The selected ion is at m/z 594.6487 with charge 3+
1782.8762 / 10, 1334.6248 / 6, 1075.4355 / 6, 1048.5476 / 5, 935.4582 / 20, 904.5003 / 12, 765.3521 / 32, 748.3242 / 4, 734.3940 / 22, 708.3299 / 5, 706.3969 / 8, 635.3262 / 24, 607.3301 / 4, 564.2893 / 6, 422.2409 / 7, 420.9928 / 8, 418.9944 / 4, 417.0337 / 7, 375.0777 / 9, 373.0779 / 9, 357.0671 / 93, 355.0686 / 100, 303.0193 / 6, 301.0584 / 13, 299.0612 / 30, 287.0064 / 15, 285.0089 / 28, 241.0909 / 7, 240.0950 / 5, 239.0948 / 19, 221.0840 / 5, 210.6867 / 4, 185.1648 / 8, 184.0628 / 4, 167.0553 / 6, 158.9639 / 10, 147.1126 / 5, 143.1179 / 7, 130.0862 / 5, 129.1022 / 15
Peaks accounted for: 765.3521 [y(7)]; 635.3262 [b(6)]; 734.3940 [b(7)]; 935.4582 [y(9)]; 129.1022 [y(1)-H2O]; 904.5003 [b(9)]; 706.3969 [a(7)]; 422.2409 [y(3)]; 564.2893 [b(5)]; 130.0862 [y(1)-NH3]; 1048.5476 [y(10)]; 708.3299 [y(6)]; 147.1126 [y(1)]; 607.3301 [a(6)]; 748.3242 [y(7)-NH3]
Rank 1: INHAQAVIGLGNGDFQK
Probability: 0.99
Modifications: none; Chemical formula: C78H124N24O24; Precursor mass error: +1.3 ppm; Share of listed intensity explained: 29%; Cleavages seen: 9 of 16; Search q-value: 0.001; Measured neutral mass: 1780.924 Da; Specificity: one end was not made by the enzyme; Order not shown by the fragments: I1-Q5, N12-D14, F15-Q16

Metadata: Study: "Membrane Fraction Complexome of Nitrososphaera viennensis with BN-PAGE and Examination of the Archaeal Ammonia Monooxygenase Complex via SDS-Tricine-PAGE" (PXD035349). Source organism: Nitrososphaera viennensis EN76. Experimental condition: strain: EN76; material: membrane fraction; medium: freshwater medium with ammonium chloride and pyruvate; setting: continuous bioreactor culture; extract: n-dodecyl-beta-D-maltoside solubilised membrane proteins, gel bands. The peptides result from digestion with trypsin. MS instrument: Q Exactive HF. Fragment peaks have been charge-reduced to 1+ wherever their charge could be determined.